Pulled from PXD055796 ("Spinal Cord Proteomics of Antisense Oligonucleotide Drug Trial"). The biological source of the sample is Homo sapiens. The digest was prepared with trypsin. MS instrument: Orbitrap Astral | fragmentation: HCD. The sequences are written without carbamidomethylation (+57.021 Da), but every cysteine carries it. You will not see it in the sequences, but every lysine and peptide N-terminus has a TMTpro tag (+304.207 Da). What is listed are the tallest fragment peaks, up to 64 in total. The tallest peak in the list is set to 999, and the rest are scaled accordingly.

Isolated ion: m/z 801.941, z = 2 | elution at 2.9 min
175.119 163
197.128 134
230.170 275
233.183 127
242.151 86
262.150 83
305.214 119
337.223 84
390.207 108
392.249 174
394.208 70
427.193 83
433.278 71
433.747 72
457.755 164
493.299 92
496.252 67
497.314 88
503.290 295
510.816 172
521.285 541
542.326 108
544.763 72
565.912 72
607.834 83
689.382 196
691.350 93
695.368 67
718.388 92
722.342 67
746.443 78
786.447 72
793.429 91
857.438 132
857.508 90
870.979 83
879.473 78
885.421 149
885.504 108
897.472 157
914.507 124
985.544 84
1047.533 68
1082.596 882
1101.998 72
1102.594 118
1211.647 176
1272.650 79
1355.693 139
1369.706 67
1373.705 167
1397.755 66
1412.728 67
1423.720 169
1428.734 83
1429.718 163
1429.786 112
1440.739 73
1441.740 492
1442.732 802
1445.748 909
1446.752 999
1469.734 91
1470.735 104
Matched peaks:
175.119 → y1
262.150 → y2
390.207 → y3
503.290 → y4
718.388 → y6
914.507 → y8
457.755 → y8(2+)
985.544 → y9
1082.596 → y10
1211.647 → y11
392.249 → b1
521.285 → b2
689.382 → b4
786.447 → b5
885.504 → b6
897.472 → y8-17
493.299 → a2
857.508 → a6
793.429 → parent-17(2+)
305.214 → whole tag
Peptide call: SEPAPVSQLQSR (0.99)
Modified residues: only the fixed ones
Formula: C62[13C]7H116N18[15N]2O23
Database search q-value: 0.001
Protein match: Septin-9 (SEPTIN9, Q9UHD8)
Protein's organism: Homo sapiens
Specificity: one end was not made by the enzyme